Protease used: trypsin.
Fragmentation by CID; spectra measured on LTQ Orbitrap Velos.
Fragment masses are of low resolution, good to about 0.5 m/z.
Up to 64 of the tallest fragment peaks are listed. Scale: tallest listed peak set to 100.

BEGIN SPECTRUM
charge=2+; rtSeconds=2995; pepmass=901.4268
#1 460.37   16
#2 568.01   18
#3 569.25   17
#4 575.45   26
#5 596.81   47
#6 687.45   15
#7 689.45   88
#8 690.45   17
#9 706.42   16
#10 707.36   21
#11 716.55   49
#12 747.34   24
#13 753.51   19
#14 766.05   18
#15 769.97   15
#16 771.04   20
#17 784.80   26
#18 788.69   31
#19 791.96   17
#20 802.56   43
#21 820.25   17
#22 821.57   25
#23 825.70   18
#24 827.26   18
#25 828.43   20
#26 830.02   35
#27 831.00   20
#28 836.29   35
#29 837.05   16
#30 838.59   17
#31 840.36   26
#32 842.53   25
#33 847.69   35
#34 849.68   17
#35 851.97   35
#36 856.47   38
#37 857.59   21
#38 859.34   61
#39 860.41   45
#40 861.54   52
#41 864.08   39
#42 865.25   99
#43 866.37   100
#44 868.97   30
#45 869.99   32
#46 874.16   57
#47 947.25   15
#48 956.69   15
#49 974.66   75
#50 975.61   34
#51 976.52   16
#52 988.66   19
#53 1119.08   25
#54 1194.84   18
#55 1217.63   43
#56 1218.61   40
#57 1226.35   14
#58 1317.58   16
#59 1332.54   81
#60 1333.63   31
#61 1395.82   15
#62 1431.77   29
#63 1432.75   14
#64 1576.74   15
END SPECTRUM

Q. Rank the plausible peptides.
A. LLGSVDY[+79.9663]DGINDAITR [0.99]

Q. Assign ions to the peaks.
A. y4 460.37, y5 575.45, y6 689.45, y7 802.56, y8 859.34, y9 974.66, y10 1217.63, y11 1332.54, y12 1431.77, y12^2+ 716.55, y14^2+ 788.69, b7 828.43, y8-NH3 842.53, b13-H2O 1395.82, y6 iso1 690.45, y9 iso1 975.61, y10 iso1 1218.61, y11 iso1 1333.63, y12 iso1 1432.75